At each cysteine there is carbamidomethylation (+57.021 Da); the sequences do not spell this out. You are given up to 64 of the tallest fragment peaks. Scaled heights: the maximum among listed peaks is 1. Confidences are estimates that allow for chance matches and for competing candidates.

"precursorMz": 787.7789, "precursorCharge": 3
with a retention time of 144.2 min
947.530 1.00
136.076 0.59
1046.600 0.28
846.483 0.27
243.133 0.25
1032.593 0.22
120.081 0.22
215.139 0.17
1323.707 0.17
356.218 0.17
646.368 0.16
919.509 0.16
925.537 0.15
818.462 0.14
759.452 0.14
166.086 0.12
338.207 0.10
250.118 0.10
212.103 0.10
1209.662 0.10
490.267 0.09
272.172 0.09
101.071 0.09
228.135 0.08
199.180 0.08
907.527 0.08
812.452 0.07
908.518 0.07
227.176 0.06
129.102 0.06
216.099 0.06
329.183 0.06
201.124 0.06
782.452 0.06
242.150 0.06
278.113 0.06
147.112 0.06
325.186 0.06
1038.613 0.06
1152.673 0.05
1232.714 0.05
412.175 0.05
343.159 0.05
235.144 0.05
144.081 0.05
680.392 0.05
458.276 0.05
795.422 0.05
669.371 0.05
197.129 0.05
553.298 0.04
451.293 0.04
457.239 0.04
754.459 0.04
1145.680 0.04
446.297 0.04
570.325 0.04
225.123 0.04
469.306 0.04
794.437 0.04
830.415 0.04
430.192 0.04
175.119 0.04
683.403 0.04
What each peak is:
101.071: Imm-Q
120.081: Imm-F
136.076: Imm-Y
166.086: y1
199.180: internal LL-CO
201.124: internal VT
212.103: internal PN
215.139: a2
216.099: internal TN
225.123: b2-H2O
227.176: internal LL
228.135: internal NL
242.150: internal LQ
243.133: b2
250.118: internal NY-CO
278.113: internal NY
325.186: internal PNI
329.183: internal TNL
338.207: b3-H2O
356.218: b3
451.293: b4-H2O
457.239: internal LQTN
469.306: b4
490.267: y4
646.368: y5
669.371: y17+++
680.392: b6-H2O
759.452: y6
794.437: b7-H2O
795.422: b7-NH3
812.452: b7
846.483: y7
907.527: b8-H2O
925.537: b8
947.530: y8
1038.613: b9
1046.600: y9
1152.673: b10
1209.662: y10
1323.707: y11
Ranked matches:
  ELLLQTNLINYVTSIRPNIF | 99%
Molecular formula: C109H177N27O31
Precursor mass error: +1.9 ppm
Backbone bonds with an ion: 14 of 19
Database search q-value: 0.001
Protein: Ryanodine receptor 1 (Ryr1, E9PZQ0)
Location: 631-650
Organism: Mus musculus
Observed mass: 2360.315 Da
Order not shown by the fragments: E1-L2, Q5-N7, P17-I19

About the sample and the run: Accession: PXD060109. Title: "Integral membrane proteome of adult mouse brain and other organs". In terms of species, the sample is from Mus musculus. Conditions of this sample: genotype: wild type; material: skeletal muscle; extract: integral membrane fraction (carbonate-extracted); time: adult. The protease used was trypsin.